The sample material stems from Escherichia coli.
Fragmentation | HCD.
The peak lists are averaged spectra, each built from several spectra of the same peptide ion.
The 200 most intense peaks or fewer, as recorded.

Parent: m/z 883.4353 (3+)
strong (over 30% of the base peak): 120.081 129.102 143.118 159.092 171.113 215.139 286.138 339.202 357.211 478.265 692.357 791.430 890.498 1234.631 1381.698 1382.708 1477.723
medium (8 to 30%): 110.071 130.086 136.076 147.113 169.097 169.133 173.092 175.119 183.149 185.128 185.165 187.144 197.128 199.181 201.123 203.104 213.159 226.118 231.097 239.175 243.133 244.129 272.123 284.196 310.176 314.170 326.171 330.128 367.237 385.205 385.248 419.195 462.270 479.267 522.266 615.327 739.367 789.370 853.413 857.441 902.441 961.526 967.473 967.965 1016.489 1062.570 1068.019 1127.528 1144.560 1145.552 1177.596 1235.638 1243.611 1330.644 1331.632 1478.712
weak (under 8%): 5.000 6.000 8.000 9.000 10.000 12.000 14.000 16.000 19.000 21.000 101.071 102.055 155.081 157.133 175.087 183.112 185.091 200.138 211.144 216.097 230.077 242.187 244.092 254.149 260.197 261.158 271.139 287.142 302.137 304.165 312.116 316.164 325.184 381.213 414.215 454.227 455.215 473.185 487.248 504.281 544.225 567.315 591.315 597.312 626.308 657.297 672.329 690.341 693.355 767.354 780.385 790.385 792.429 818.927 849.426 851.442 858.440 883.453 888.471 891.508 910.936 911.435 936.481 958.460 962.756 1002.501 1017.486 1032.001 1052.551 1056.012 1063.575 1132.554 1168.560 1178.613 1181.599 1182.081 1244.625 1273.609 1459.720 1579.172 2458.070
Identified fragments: 101.07 immonium Q, 102.06 immonium E, 110.07 immonium H, 120.08 immonium F, 129.10 y1-H2O, 130.09 y1-NH3, 136.08 immonium Y, 143.12 a2, 147.11 y1, 171.11 b2, 284.20 b3, 302.14 internal TEA, 310.18 y2, 312.12 internal EAE-H2O, 314.17 internal AEL, 330.13 internal EAE, 367.24 b4-H2O, 381.21 y3, 385.25 b4, 473.19 internal ELDD, 478.27 y4, 479.27 y4 M+1, 567.32 b6-H2O, 615.33 y5, 902.44 y15-H2O++, 1068.02 y18++, 1132.55 y19++
Candidate: GLLTEAELDDIFSVQNLM[+43.9898]HPAYK, probable, 90%
PTMs: carboxylation on M18
From protein: Aspartate ammonia-lyase (aspA, P0AC38)
Organism: Escherichia coli
Order taken from the database: G1-L2, A6-M18